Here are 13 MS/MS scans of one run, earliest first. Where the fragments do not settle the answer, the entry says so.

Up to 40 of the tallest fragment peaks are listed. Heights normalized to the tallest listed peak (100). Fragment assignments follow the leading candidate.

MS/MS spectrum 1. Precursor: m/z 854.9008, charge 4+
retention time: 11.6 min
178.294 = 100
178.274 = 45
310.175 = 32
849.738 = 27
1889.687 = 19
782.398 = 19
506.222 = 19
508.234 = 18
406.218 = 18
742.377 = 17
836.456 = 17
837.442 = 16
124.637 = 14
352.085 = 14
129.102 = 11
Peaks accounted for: none
Best candidate: no peptide assigned

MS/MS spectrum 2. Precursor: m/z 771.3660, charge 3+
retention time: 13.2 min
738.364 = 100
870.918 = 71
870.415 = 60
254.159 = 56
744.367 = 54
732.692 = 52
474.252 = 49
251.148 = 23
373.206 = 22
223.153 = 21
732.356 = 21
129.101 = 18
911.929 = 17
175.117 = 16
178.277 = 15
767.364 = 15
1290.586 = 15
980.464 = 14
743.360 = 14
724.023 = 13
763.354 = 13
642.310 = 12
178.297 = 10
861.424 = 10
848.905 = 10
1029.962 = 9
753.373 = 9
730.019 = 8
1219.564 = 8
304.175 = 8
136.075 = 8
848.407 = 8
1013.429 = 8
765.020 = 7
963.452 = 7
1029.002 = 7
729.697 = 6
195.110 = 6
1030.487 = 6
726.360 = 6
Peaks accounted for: none
Best candidate: unidentified

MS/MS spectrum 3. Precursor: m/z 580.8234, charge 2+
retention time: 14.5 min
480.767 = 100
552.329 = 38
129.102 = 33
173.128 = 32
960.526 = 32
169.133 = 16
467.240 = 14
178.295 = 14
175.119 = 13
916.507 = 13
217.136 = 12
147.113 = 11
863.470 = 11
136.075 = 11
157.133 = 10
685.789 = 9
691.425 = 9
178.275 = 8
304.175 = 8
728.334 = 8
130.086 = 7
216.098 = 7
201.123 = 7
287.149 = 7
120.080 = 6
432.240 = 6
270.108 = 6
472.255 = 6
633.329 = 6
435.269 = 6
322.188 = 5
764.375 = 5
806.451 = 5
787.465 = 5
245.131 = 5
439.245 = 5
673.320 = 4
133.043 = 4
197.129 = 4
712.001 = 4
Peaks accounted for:
175.119: y1 +R
322.188: y2 +F
435.269: y3 +L
691.425: y5 +QK
806.451: y6 +D
863.470: y7 +G
432.240: y7²⁺
960.526: y8 +P
480.767: y8²⁺
201.123: b2 +SL
304.175: y2-H2O
472.255: y8-NH3²⁺
173.128: a2
270.108: PGD internal
120.080: Imm-F
Best candidate: SLPGDQKLFR
Confidence: 98%
Protein match: A-kinase anchor protein 3 (Akap3, O88987)

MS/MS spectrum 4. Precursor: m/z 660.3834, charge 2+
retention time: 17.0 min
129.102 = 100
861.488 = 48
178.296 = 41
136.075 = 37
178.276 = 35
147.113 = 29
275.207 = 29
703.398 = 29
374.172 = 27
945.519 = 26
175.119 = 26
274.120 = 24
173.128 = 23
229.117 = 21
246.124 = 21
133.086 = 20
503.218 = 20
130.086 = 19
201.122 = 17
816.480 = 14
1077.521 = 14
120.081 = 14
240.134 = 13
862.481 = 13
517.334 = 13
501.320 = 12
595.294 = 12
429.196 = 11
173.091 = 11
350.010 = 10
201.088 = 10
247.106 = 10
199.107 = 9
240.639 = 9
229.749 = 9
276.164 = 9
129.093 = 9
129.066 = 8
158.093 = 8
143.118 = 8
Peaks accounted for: none
Best candidate: no reliable match

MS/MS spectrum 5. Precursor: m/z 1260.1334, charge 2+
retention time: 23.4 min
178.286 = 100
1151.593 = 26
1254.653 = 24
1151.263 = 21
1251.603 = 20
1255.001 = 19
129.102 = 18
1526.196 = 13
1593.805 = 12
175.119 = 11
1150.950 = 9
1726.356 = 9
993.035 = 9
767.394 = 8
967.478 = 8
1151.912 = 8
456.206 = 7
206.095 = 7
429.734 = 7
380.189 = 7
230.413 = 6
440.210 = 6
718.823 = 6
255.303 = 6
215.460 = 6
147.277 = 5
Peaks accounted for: none
Best candidate: unknown

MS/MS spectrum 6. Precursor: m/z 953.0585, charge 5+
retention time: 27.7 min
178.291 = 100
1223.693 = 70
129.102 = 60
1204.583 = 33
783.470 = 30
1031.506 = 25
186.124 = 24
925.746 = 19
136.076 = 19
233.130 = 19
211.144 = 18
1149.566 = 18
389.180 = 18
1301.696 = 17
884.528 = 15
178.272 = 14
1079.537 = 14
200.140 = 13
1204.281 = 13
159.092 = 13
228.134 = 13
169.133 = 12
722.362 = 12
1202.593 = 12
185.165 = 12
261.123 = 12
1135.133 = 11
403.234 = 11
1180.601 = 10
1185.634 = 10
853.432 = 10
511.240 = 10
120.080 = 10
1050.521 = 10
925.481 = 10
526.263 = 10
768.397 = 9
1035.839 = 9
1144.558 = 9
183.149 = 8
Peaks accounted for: none
Best candidate: unassigned

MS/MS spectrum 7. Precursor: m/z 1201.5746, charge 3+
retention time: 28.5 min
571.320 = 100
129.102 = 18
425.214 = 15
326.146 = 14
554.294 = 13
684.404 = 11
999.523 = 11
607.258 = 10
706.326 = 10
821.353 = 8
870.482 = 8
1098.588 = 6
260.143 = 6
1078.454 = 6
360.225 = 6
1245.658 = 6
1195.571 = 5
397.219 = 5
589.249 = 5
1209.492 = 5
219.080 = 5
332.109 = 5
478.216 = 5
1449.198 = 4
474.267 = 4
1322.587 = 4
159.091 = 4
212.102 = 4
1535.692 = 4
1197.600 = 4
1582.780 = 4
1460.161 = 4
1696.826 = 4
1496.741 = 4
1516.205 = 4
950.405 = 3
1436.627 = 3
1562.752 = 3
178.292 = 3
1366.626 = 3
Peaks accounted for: none
Best candidate: not identified
Several fragments fit a peptide of similar m/z: MSMKEVDEQMLNVQNKNSSYFVEWIPNNVK/3 at m/z 1201.24, with b2 219.080, y3 360.225, y4 474.267, b4 478.216, y5 571.320, b5 607.258, y6 684.404, b6 706.326, b7 821.353, y7 870.482, y8 999.523, b9 1078.454, y9 1098.588, b10 1209.492, y10 1245.658, b11 1322.587, b12 1436.627, b13 1535.692, y13 1582.780, y14 1696.826

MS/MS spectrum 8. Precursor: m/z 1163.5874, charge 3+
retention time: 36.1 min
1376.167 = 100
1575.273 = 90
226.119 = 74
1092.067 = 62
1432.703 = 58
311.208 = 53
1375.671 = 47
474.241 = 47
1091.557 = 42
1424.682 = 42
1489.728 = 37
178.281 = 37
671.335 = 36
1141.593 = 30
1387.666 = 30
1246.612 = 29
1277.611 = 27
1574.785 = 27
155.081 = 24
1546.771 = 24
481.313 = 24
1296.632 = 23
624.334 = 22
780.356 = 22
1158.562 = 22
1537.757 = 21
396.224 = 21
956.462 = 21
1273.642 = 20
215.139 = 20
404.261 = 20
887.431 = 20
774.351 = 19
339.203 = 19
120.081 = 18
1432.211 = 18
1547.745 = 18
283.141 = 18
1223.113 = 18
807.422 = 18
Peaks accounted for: none
Best candidate: no confident match

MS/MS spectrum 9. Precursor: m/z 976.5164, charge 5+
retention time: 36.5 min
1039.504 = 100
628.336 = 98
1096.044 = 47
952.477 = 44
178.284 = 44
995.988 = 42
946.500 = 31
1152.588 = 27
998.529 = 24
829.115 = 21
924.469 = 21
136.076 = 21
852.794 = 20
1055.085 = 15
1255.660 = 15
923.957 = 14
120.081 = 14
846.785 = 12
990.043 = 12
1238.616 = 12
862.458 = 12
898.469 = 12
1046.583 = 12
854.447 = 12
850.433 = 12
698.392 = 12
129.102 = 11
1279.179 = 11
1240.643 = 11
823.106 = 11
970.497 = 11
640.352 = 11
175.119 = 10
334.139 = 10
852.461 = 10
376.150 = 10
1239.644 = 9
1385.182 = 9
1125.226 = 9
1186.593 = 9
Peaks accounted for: none
Best candidate: unidentified

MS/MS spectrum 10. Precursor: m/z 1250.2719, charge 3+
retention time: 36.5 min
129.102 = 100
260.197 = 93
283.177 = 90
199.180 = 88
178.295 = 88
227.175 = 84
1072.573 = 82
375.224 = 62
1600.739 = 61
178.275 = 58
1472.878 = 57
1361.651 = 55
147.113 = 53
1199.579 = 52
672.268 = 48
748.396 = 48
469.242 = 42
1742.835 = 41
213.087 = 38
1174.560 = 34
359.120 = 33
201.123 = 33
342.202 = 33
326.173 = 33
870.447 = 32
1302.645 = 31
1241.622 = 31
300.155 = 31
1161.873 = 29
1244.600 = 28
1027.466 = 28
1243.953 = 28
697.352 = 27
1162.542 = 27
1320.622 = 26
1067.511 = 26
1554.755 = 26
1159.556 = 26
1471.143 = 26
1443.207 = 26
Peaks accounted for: none
Best candidate: no reliable match

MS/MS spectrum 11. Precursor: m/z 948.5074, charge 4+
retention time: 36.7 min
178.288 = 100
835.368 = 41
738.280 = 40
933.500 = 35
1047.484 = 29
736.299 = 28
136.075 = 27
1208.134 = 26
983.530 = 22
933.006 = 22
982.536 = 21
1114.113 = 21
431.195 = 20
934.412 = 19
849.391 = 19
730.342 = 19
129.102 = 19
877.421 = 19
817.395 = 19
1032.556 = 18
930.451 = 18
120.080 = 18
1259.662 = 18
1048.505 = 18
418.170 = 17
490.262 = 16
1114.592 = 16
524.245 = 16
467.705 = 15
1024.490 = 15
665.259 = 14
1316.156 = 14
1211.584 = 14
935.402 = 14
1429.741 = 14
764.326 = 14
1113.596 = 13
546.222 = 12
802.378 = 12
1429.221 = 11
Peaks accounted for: none
Best candidate: unidentified

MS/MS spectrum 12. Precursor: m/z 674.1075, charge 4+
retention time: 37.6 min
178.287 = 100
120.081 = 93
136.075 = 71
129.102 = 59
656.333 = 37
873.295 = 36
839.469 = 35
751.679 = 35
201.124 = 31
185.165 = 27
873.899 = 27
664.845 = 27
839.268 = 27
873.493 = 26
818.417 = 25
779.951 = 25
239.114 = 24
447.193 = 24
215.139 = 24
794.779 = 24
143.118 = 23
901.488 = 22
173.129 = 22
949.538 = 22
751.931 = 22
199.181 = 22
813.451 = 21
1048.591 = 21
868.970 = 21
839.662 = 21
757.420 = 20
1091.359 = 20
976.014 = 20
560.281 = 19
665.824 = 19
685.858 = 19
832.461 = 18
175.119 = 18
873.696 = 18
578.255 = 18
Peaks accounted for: none
Best candidate: unassigned

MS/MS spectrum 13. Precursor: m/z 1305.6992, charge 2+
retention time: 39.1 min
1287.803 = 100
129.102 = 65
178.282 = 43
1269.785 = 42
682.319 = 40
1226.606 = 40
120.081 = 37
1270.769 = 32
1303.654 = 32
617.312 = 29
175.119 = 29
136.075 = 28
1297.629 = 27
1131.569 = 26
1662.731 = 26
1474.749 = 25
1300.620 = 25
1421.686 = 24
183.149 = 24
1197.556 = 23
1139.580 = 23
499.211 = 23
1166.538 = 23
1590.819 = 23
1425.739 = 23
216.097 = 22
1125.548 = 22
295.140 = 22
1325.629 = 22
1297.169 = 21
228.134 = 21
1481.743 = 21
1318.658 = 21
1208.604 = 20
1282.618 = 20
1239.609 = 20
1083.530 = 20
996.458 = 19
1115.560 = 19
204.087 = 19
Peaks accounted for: none
Best candidate: unassigned

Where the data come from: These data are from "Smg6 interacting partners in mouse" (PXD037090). Material from Mus musculus was analysed. Digestion of the proteins employed trypsin. Instrument used: LTQ Orbitrap Elite. Fragmentation used: HCD.